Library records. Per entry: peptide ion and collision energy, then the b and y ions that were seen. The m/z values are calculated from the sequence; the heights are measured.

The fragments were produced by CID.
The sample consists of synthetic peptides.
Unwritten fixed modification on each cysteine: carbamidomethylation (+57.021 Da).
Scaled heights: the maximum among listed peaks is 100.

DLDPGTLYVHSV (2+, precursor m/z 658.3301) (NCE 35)
[205.1183,3] "y(2)"
[229.1183,18] "b(2)"
[342.1772,17] "y(3)"
[344.1452,20] "b(3)"
[359.2001,3] "y(6)++"
[438.2347,2] "y(8)++"
[441.1980,10] "b(4)"
[441.2456,10] "y(4)"
[486.7611,14] "y(9)++"
[498.2195,9] "b(5)"
[544.2745,55] "y(10)++"
[556.2745,6] "b(10)++"
[599.2672,11] "b(6)"
[599.7906,11] "b(11)++"
[600.8166,100] "y(11)++"
[604.3090,17] "y(5)"
[712.3512,8] "b(7)"
[717.3930,8] "y(6)"
[818.4407,16] "y(7)"
[875.4146,18] "b(8)"
[875.4622,18] "y(8)"
[972.5149,14] "y(9)"
[974.4829,23] "b(9)"
[1087.5419,8] "y(10)"
[1111.5419,1] "b(10)"
[1198.5739,1] "b(11)"
[1200.6259,4] "y(11)"

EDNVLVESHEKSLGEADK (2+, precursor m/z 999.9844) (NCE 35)
[333.1768,6] "y(3)"
[359.1198,4] "b(3)"
[458.1881,7] "b(4)"
[462.2195,4] "y(4)"
[512.2407,2] "b(9)++"
[519.2409,15] "y(5)"
[557.2804,1] "y(10)++"
[571.2722,8] "b(5)"
[600.7964,3] "y(11)++"
[632.3250,9] "y(6)"
[640.8095,2] "b(11)++"
[665.3177,5] "y(12)++"
[670.3406,6] "b(6)"
[684.3255,3] "b(12)++"
[714.8519,7] "y(13)++"
[719.3570,26] "y(7)"
[769.3783,2] "b(14)++"
[771.3939,21] "y(14)++"
[799.3832,5] "b(7)"
[833.8996,4] "b(15)++"
[847.4520,24] "y(8)"
[869.4182,21] "b(16)++"
[877.9496,78] "y(16)++"
[886.4153,4] "b(8)"
[926.9316,100] "b(17)++"
[976.4946,21] "y(9)"
[1023.4742,6] "b(9)"
[1113.5535,16] "y(10)"
[1152.5167,23] "b(10)"
[1200.5854,39] "y(11)"
[1280.6117,18] "b(11)"
[1329.6281,47] "y(12)"
[1367.6438,2] "b(12)"
[1428.6965,33] "y(13)"
[1480.7278,12] "b(13)"
[1537.7493,5] "b(14)"
[1541.7805,15] "y(14)"
[1640.8490,1] "y(15)"
[1666.7919,10] "b(15)"
[1737.8290,4] "b(16)"
[1852.8560,2] "b(17)"

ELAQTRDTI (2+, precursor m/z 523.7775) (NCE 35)
[233.1496,7] "y(2)"
[243.1339,14] "b(2)"
[303.1663,1] "y(5)++"
[314.1711,8] "b(3)"
[348.1765,4] "y(3)"
[350.1928,1] "b(6)++"
[367.1956,17] "y(6)++"
[402.7141,29] "y(7)++"
[407.7063,1] "b(7)++"
[442.2296,7] "b(4)"
[458.2302,30] "b(8)++"
[459.2562,24] "y(8)++"
[504.2776,30] "y(4)"
[543.2773,3] "b(5)"
[605.3253,100] "y(5)"
[699.3784,7] "b(6)"
[733.3839,33] "y(6)"
[804.4210,52] "y(7)"
[814.4053,8] "b(7)"
[915.4531,10] "b(8)"
[917.5051,1] "y(8)"

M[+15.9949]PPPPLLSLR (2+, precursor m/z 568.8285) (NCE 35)
[175.1190,1] "y(1)"
[245.0954,2] "b(2)"
[288.2030,1] "y(2)"
[301.2052,1] "y(5)++"
[342.1482,1] "b(3)"
[349.7316,3] "y(6)++"
[375.2350,1] "y(3)"
[398.2580,6] "y(7)++"
[439.2010,1] "b(4)"
[446.7844,100] "y(8)++"
[488.3191,1] "y(4)"
[495.3108,2] "y(9)++"
[536.2537,1] "b(5)"
[601.4032,1] "y(5)"
[649.3378,1] "b(6)"
[698.4559,3] "y(6)"
[762.4219,1] "b(7)"
[795.5087,5] "y(7)"
[849.4539,1] "b(8)"
[892.5615,21] "y(8)"
[962.5380,1] "b(9)"
[989.6143,1] "y(9)"

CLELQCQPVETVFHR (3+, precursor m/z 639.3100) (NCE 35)
[230.1268,1] "y(3)++"
[274.1220,11] "b(2)"
[279.6610,1] "y(4)++"
[312.1779,2] "y(2)"
[330.1848,1] "y(5)++"
[394.7061,1] "y(6)++"
[403.1646,18] "b(3)"
[444.2403,1] "y(7)++"
[459.2463,9] "y(3)"
[492.7667,19] "y(8)++"
[516.2487,8] "b(4)"
[556.7960,3] "y(9)++"
[558.3147,5] "y(4)"
[644.3073,4] "b(5)"
[659.3624,8] "y(5)"
[700.8406,20] "y(11)++"
[757.3826,46] "y(12)++"
[788.4050,13] "y(6)"
[804.3379,4] "b(6)"
[821.9039,100] "y(13)++"
[871.4055,2] "b(14)++"
[878.4460,4] "y(14)++"
[887.4734,2] "y(7)"
[932.3964,9] "b(7)"
[984.5261,19] "y(8)"
[1029.4492,1] "b(8)"
[1112.5847,1] "y(9)"
[1128.5176,1] "b(9)"
[1257.5602,1] "b(10)"
[1272.6154,1] "y(10)"
[1358.6079,1] "b(11)"
[1457.6763,1] "b(12)"
[1604.7448,1] "b(13)"

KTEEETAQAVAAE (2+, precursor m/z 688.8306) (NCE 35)
[219.0975,7] "y(2)"
[230.1499,1] "b(2)"
[290.1347,12] "y(3)"
[359.1925,3] "b(3)"
[389.2031,3] "y(4)"
[395.1849,1] "b(7)++"
[459.2142,1] "b(8)++"
[460.2402,8] "y(5)"
[488.2351,6] "b(4)"
[494.7327,5] "b(9)++"
[544.2669,18] "b(10)++"
[579.7855,49] "b(11)++"
[588.2988,7] "y(6)"
[615.3041,100] "b(12)++"
[617.2777,8] "b(5)"
[659.3359,7] "y(7)"
[718.3254,6] "b(6)"
[760.3835,6] "y(8)"
[789.3625,9] "b(7)"
[889.4261,5] "y(9)"
[917.4211,9] "b(8)"
[988.4582,19] "b(9)"
[1018.4688,2] "y(10)"
[1087.5266,58] "b(10)"
[1147.5114,1] "y(11)"
[1158.5637,31] "b(11)"
[1229.6008,6] "b(12)"
[1248.5590,7] "y(12)"

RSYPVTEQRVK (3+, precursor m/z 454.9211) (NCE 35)
[147.1128,4] "y(1)"
[201.6448,1] "y(3)++"
[204.1055,1] "b(3)++"
[244.1404,1] "b(2)"
[246.1812,2] "y(2)"
[252.6319,31] "b(4)++"
[265.6741,13] "y(4)++"
[302.1661,2] "b(5)++"
[330.1954,9] "y(5)++"
[352.6899,9] "b(6)++"
[380.7192,37] "y(6)++"
[402.2823,11] "y(3)"
[407.2037,100] "b(3)"
[417.2112,1] "b(7)++"
[430.2534,1] "y(7)++"
[478.7798,3] "y(8)++"
[504.2565,3] "b(4)"
[530.3409,31] "y(4)"
[559.2911,27] "b(9)++"
[560.3115,5] "y(9)++"
[603.3250,50] "b(5)"
[608.8253,24] "b(10)++"
[659.3835,26] "y(5)"
[704.3726,7] "b(6)"
[760.4312,54] "y(6)"
[833.4152,7] "b(7)"
[859.4996,2] "y(7)"
[956.5524,1] "y(8)"
[961.4738,1] "b(8)"

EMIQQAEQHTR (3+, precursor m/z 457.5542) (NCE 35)
[175.1190,1] "y(1)"
[207.1164,1] "y(3)++"
[261.0904,2] "b(2)"
[271.1457,1] "y(4)++"
[276.1666,1] "y(2)"
[335.6670,18] "y(5)++"
[371.1855,100] "y(6)++"
[374.1744,1] "b(3)"
[413.2256,1] "y(3)"
[435.2148,69] "y(7)++"
[499.2441,92] "y(8)++"
[502.2330,1] "b(4)"
[541.2841,1] "y(4)"
[548.2480,1] "b(9)++"
[555.7861,23] "y(9)++"
[621.3064,1] "y(10)++"
[630.2916,1] "b(5)"
[670.3267,1] "y(5)"
[701.3287,1] "b(6)"
[741.3638,1] "y(6)"
[830.3713,1] "b(7)"